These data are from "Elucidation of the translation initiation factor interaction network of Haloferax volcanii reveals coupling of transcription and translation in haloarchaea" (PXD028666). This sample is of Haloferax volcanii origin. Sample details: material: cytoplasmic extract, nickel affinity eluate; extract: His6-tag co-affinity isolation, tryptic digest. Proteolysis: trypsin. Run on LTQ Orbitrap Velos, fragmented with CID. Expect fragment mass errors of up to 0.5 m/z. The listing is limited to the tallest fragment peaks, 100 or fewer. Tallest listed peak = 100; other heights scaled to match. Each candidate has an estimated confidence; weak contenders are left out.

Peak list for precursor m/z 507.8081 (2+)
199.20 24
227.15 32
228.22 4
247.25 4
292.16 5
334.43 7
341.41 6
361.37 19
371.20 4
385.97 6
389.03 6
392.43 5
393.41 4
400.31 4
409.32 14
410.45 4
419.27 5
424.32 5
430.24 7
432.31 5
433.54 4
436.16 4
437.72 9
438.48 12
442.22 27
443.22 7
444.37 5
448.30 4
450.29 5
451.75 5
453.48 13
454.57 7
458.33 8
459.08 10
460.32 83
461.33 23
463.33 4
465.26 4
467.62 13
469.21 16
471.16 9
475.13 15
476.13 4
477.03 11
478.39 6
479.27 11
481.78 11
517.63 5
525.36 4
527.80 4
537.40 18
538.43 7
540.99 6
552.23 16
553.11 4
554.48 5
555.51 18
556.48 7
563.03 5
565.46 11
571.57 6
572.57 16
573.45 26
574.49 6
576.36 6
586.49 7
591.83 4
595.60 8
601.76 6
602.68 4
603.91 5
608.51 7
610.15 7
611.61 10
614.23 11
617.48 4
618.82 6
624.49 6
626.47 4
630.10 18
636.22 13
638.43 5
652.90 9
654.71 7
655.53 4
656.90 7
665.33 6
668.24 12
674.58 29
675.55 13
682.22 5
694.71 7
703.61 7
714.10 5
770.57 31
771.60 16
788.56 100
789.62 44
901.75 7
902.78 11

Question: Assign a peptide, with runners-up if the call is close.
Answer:
1) ILNTLVWR: very strong

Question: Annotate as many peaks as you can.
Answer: y6 at 788.56; y3 at 460.32; y6 M+1 at 789.62; b2 at 227.15; y5 at 674.58; b4 or y3-H2O at 442.22; y4 at 573.45; a2 at 199.20; y3 M+1 at 461.33; y2 at 361.37; b5-H2O at 537.40; b5 at 555.51; y5 M+1 at 675.55; y4 M+1 at 574.49; b3 at 341.41; b4-H2O at 424.32

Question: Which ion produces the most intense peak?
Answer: m/z 788.56 is assigned as y6, that is, the last 6 residues (NTLVWR), charge 1+.

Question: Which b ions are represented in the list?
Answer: b2, b3 and b5.